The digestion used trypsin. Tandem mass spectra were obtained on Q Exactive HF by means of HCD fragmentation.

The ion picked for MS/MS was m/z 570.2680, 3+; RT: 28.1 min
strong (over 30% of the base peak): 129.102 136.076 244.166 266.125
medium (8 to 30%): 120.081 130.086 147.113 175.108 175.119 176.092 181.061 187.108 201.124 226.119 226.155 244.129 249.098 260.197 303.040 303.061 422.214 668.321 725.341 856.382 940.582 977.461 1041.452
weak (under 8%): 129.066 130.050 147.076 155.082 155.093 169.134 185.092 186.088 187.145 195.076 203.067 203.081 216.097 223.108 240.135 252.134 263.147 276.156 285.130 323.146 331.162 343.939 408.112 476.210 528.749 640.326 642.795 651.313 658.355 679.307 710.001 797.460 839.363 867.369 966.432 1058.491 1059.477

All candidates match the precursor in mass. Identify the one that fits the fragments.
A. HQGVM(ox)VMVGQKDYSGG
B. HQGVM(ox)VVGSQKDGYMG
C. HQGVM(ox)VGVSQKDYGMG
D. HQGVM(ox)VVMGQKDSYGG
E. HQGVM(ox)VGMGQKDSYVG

HQGVM(ox)VGMGQKDSYVG, labeled E. Number of matched b and y ions: 6 for A, 6 for B, 7 for C, 6 for D and 10 for E.

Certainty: very strong, 98%
Peak annotations:
* 175.108 = y2
* 266.125 = b2
* 323.146 = b3
* 422.214 = b4
* 285.130 = b5^2
* 668.321 = b6
* 725.341 = b7
* 856.382 = b8
* 1041.452 = b10
* 642.795 = b12^2
* 966.432 = y9-H2O
* 249.098 = b2-NH3
* 839.363 = b8-NH3
* 977.461 = b10-CH4SO
* 640.326 = a6
* 331.162 = internal-KDS
* 136.076 = Imm-Y